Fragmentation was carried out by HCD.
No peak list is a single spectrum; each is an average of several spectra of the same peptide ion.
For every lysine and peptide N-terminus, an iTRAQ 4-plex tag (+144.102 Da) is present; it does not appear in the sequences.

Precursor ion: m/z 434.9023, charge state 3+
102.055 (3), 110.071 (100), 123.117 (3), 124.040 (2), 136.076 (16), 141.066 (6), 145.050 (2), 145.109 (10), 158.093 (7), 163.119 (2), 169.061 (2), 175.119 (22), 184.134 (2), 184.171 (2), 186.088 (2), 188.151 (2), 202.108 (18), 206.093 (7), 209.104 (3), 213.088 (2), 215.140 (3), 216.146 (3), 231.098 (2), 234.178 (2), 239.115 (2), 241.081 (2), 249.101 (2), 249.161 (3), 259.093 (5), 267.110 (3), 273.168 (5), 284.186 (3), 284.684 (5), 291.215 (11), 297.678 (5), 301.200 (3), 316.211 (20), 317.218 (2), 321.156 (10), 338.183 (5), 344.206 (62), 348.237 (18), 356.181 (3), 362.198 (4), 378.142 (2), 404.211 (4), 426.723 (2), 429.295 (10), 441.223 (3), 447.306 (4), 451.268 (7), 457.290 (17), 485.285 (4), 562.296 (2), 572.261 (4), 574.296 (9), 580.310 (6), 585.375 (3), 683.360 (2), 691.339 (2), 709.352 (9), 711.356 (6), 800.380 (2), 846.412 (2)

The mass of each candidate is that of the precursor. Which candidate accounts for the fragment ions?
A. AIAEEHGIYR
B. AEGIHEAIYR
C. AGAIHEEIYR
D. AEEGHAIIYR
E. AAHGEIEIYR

C
b and y ion matches: 5 for A, 5 for B, 13 for C, 5 for D and 7 for E.

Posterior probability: 99%
What each peak is: 175.119 -> y1; 338.183 -> y2; 451.268 -> y3; 580.310 -> y4; 709.352 -> y5; 846.412 -> y6; 216.146 -> b1; 273.168 -> b2; 344.206 -> b3; 457.290 -> b4; 297.678 -> b5++; 362.198 -> b6++; 426.723 -> b7++; 158.093 -> y1-NH3; 321.156 -> y2-NH3; 562.296 -> y4-H2O; 691.339 -> y5-H2O; 188.151 -> a1; 316.211 -> a3; 429.295 -> a4; 231.098 -> internal EE-CO; 239.115 -> internal HE-CO; 241.081 -> internal EE-H2O; 249.101 -> internal HE-H2O; 259.093 -> internal EE; 267.110 -> internal HE; 102.055 -> immonium E; 110.071 -> immonium H; 136.076 -> immonium Y; 145.109 -> intact tag; 317.218 -> a3 isotope